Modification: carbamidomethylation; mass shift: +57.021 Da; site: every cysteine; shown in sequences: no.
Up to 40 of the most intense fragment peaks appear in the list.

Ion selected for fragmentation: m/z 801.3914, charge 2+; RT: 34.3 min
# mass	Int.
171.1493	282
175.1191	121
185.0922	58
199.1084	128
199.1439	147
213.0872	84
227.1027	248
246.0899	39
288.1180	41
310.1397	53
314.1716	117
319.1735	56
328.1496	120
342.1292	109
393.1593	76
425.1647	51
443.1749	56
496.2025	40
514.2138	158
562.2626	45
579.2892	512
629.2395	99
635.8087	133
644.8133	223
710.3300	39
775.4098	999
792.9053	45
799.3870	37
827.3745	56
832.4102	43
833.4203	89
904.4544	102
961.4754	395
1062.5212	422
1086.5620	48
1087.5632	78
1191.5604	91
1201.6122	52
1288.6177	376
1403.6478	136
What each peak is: [(175.1191, "y1 +R"), (319.1735, "y3 +GS"), (579.2892, "y5 +PY"), (775.4098, "y7 +PV"), (904.4544, "y8 +E"), (961.4754, "y9 +G"), (1062.5212, "y10 +T"), (1191.5604, "y11 +E"), (1288.6177, "y12 +P"), (644.8133, "y12++"), (1403.6478, "y13 +D"), (199.1439, "b2 +VV"), (314.1716, "b3 +D"), (827.3745, "b8"), (562.2626, "y5-NH3"), (635.8087, "y12-H2O++"), (171.1493, "a2"), (799.3870, "a8"), (185.0922, "int(DP-CO)"), (199.1084, "int(PE-CO)"), (213.0872, "int(DP)"), (227.1027, "int(PE)"), (288.1180, "int(ETG)"), (310.1397, "int(PET-H2O)"), (328.1496, "int(PET)"), (342.1292, "int(DPE)"), (443.1749, "int(DPET)"), (514.2138, "int(PETGE)")]
Top hit: VVDPETGEPVPYGSR
Conf.: very strong
Mods: none; Theoretical neutral mass: 1600.7733 Da; Explained intensity: 88%; Backbone bonds with an ion: 10 of 14; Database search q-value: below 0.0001; Source protein: AMP-dependent synthetase/ligase domain-containing protein (FRAAL2358, Q0RN82); Position in protein: 315-329; Order not shown by the fragments: P9-V10, P11-Y12, G13-S14

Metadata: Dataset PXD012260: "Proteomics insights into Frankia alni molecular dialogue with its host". Species sampled: Frankia alni ACN14a. Experimental condition: strain: ACN14a. The proteins had been digested by trypsin. Instrument for these spectra: Q Exactive.